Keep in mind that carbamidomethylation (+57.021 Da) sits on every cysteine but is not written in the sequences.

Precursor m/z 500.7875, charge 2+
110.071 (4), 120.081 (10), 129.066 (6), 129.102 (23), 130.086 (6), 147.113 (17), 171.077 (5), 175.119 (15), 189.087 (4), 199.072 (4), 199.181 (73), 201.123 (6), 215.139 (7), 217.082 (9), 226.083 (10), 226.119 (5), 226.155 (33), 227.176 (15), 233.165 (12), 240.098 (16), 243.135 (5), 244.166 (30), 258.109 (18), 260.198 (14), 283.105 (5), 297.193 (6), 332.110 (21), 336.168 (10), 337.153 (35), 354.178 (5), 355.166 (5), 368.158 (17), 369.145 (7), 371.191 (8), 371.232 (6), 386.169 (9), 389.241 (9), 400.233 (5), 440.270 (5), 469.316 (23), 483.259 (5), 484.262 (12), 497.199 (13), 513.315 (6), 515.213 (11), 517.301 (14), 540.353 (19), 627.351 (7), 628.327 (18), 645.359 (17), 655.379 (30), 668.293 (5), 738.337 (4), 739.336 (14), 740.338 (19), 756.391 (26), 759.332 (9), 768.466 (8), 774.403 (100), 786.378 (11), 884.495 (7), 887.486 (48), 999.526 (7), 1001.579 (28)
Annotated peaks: {"y1": 147.11, "y2": 260.20, "y3": 389.24, "y4": 517.30, "y5": 645.36, "y6": 774.40, "y7": 887.49, "b2": 227.18, "y1-H2O": 129.10, "y1-NH3": 130.09, "y3-H2O": 371.23, "y5-H2O": 627.35, "y5-NH3": 628.33, "y6-H2O": 756.39, "a2": 199.18, "internal EQQ-H2O": 368.16, "internal LEQ": 371.19, "internal EQQ": 386.17, "internal EQQE": 515.21}
Assignment: LLEQQELK
Chance of being right: 99%
Mods: none | Chemical formula: C44H77N11O15 | Calculated monoisotopic mass: 999.5601 Da | Backbone bonds with an ion: 7 of 7 | Protein's organism: Mus musculus | Neutral mass: 999.560 Da

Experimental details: The specimen is from Mus musculus. Digestion protease: trypsin. Instrument for these spectra: Orbitrap Fusion Lumos. Processing: isotope clusters collapsed and converted to charge 1; other peaks left as measured.